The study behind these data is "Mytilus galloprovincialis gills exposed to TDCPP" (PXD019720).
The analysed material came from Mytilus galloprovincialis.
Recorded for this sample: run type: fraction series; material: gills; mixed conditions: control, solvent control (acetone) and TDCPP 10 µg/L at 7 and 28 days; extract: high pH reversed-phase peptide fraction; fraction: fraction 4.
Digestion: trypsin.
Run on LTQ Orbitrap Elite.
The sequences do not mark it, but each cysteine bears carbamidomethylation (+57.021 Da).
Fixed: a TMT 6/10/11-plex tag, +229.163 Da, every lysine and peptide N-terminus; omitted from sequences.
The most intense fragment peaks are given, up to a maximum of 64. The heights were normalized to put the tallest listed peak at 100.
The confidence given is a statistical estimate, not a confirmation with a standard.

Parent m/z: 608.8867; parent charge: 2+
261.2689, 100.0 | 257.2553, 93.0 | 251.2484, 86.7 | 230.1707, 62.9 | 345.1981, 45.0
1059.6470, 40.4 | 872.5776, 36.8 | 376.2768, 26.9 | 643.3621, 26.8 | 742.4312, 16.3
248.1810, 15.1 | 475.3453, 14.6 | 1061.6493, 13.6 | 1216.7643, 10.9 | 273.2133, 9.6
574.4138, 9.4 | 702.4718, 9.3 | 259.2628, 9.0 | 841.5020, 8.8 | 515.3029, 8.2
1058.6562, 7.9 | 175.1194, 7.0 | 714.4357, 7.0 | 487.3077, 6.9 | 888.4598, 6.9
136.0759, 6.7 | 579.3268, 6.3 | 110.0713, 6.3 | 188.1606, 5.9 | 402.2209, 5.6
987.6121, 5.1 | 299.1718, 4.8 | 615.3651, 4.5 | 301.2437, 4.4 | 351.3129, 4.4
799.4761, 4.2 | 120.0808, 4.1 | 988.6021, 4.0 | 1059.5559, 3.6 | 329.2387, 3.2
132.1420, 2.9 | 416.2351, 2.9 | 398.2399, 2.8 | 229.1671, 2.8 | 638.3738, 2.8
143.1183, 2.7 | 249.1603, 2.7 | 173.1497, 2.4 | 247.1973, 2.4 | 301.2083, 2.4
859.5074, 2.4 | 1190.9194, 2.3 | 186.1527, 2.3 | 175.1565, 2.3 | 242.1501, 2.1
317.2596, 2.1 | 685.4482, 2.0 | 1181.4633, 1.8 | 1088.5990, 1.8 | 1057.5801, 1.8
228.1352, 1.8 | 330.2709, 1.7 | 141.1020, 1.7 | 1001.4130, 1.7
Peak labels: 230.17 = whole tag; 345.20 = b1; 872.58 = y6; 376.28 = y1; 643.36 = b4; 742.43 = b5; 475.35 = y2; 1216.76 = parent; 574.41 = y3; 702.47 = y4; 841.50 = b6; 515.30 = b3; 714.44 = a5; 487.31 = a3; 402.22 = b2; 299.17 = int GIQ; 615.37 = a4; 398.24 = int GIQV; 685.45 = y4-NH3
Best match: N(+0.98)GIQVVK (0.99)
Matched intensity: 38%
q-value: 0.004
Order not fixed by the main ion series: none